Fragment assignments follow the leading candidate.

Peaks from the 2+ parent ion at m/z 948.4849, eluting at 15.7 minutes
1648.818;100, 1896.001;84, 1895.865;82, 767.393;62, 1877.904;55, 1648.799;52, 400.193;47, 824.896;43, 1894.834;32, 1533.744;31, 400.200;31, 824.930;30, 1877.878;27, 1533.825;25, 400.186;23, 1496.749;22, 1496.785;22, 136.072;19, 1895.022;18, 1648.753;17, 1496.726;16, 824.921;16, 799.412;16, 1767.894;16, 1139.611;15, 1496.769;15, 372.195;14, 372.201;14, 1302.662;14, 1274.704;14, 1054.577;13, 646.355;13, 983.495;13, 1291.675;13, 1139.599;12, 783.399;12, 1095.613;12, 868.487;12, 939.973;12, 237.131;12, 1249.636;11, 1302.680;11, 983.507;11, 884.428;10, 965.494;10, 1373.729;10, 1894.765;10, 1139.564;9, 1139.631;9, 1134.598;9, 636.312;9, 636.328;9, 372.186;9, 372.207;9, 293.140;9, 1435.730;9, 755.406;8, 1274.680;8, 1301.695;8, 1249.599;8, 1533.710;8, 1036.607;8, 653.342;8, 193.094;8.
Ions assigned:
b14++	767.393
b15	1648.799
b4	400.193
b15++	824.896
b14	1533.744
y13	1496.749
Imm-Y	136.072
a4	372.195
b12-NH3	1302.662
b11-NH3	1139.599
b7-NH3	783.399
b12-H2O isotope	1302.680
b9-NH3	983.507
b6-NH3	636.328
b12-H2O	1301.695
b6	653.342
Match: GRGEPRFISVGYVDDTQ
Posterior probability: 0.90
Modifications: none | Calculated mass: 1894.9173 Da | Explained intensity: 29% | Bonds covered: 4 of 16 | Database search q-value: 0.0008 | Precursor neutral mass: 1894.955 Da | Order not fixed by the main ion series: G1-E4, P5-R6, F7-D14, T16-Q17

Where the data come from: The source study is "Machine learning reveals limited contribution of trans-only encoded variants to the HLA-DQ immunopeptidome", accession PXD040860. Organism(s): Homo sapiens. HLA-DQ affinity purification with SPVL3 antibody from cell pellets, acid elution, offline C18 RP-HPLC fractionation at pH 2 (2-min fractions), with iRT peptides added; nanoLC C18 gradient, TripleTOF 5600, positive mode IDA with CID. Sample details: run type: fraction series; strain: IHW09061; material: HLA-homozygous B lymphoblastoid cells; medium: RPMI with 15% fetal bovine serum and sodium pyruvate; extract: HLA-DQ-bound peptides (SPVL3 antibody affinity eluate); fraction: RP-HPLC fraction 21. A protease was not used on the sample before the peptides were measured. The spectra were recorded on TripleTOF 5600.